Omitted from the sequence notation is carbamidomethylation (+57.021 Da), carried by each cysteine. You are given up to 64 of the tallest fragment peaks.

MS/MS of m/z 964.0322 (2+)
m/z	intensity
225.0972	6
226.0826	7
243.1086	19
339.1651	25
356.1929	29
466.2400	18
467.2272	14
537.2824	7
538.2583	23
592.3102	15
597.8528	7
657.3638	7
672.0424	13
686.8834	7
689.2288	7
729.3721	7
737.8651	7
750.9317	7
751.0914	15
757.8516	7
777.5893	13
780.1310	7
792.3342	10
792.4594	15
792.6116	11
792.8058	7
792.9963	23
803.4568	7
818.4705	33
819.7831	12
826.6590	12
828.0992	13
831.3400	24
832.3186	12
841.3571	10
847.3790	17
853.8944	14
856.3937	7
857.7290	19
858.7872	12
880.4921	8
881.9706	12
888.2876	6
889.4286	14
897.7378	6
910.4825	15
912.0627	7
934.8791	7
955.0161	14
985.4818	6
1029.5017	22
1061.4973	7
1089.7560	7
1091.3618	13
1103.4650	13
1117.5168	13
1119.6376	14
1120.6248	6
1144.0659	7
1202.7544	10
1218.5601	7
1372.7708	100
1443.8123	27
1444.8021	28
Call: not identified
Measured neutral mass: 1926.050 Da

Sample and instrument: The peptides result from digestion with trypsin. Note that the data were acquired on Q Exactive HF with HCD fragmentation.